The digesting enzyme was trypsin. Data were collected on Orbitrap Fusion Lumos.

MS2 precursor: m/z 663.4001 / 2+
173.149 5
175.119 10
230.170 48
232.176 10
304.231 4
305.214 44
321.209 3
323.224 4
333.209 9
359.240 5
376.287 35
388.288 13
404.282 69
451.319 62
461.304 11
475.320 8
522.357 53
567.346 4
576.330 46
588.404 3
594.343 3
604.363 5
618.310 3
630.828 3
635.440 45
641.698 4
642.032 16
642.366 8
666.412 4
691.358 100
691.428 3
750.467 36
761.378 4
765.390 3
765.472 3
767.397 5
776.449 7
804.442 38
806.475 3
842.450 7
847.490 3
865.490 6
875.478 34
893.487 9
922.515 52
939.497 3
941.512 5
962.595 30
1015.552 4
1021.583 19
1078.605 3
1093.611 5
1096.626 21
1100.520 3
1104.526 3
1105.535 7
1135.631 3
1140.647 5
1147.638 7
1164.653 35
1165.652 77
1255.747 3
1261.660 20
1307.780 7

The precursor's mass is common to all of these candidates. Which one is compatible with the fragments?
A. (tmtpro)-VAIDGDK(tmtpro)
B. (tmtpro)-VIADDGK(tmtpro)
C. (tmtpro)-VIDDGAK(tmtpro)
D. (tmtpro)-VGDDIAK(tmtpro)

Chosen: D ((tmtpro)-VGDDIAK(tmtpro)). Matches (b and y ions) = 6 for A, 5 for B, 6 for C and 12 for D.

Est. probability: 0.99
Identified fragments: 305.214 (whole tag), 376.287 (a1), 404.282 (b1), 451.319 (y1), 461.304 (b2), 522.357 (y2), 576.330 (b3), 635.440 (y3), 691.358 (b4), 750.467 (y4), 776.449 (a5), 804.442 (b5), 847.490 (y5-H2O), 865.490 (y5), 875.478 (b6), 922.515 (y6)